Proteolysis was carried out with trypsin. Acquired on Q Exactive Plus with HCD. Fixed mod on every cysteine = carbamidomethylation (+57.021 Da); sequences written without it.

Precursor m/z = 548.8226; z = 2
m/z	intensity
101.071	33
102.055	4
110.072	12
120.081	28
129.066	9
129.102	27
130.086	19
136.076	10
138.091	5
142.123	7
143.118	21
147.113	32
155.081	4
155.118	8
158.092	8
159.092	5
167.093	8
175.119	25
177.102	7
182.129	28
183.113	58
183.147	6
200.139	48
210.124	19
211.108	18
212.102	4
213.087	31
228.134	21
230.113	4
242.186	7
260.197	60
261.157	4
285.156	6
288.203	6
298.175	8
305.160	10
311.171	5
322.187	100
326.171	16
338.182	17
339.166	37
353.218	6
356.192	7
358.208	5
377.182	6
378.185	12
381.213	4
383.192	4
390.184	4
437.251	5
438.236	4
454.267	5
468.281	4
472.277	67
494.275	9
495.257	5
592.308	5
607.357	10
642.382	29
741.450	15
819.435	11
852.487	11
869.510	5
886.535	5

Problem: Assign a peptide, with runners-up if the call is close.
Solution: QVQVGLPDIK
Reliability: firm

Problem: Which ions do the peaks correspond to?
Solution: 101.07 a1, 129.10 y1-H2O, 130.09 y1-NH3, 147.11 y1, 200.14 a2, 210.12 b2-H2O, 211.11 b2-NH3, 213.09 int PD, 228.13 b2, 242.19 y2-H2O, 260.20 y2, 285.16 int QVG, 326.17 int LPD, 338.18 b3-H2O, 339.17 b3-NH3, 356.19 b3, 383.19 int GLPD, 437.25 b4-H2O, 438.24 b4-NH3, 454.27 y4-H2O, 472.28 y4, 494.28 b5-H2O, 495.26 b5-NH3, 607.36 b6-H2O, 642.38 y6, 741.45 y7, 819.44 b8-H2O, 852.49 y8-NH3, 869.51 y8